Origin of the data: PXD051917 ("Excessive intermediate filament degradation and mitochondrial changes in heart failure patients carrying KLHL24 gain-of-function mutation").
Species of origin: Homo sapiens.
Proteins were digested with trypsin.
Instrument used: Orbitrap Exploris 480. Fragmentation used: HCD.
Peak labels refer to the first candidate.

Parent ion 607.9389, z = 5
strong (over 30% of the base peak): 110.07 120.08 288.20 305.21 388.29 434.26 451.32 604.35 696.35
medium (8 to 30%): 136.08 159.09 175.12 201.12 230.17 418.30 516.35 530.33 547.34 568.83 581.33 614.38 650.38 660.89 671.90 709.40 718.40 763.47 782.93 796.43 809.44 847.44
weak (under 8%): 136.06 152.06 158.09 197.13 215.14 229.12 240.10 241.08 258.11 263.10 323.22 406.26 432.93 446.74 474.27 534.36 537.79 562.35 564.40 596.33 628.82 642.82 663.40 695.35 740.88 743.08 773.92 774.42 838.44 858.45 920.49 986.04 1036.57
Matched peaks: 175.12 -> y1 +R | 288.20 -> y2 +L | 530.33 -> y4 +IE | 796.43 -> y6 +HE | 568.83 -> y9++ +ALR | 604.35 -> y10++ +A | 660.89 -> y11++ +L | 718.40 -> y12++ +D | 782.93 -> y13++ +E | 847.44 -> y14++ +E | 709.40 -> y15+++ +K(tmtpro) | 743.08 -> y16+++ +T | 434.26 -> b1 +(tmtpro)-E | 581.33 -> b2 +F | 696.35 -> b3 +D | 809.44 -> b4 +L | 671.90 -> b6++ +TK(tmtpro) | 858.45 -> b9++ +EED | 986.04 -> b12++ +LAA | 158.09 -> y1-NH3 | 773.92 -> y13-H2O++ | 774.42 -> y13-NH3++ | 838.44 -> y14-H2O++ | 406.26 -> a1 | 197.13 -> int LT-H2O | 201.12 -> int DL-CO | 215.14 -> int LT | 229.12 -> int DL | 263.10 -> int FD | 516.35 -> int TK(tmtpro)-H2O | 534.36 -> int TK(tmtpro) | 562.35 -> int K(tmtpro)E | 663.40 -> int TK(tmtpro)E | 110.07 -> immonium H | 120.08 -> immonium F | 305.21 -> cleaved tag
Proposed sequence: (tmtpro)-EFDLTK(tmtpro)EEDLAALRHEIELR
P(correct): 99%
Runners-up: none close
Formula: C122[13C]14H221N31[15N]4O42 | Monoisotopic mass: 3034.6584 Da | Precursor error: -0.1 ppm | Source protein: Dynamin-like GTPase OPA1, mitochondrial (OPA1, O60313) | Location: 347-366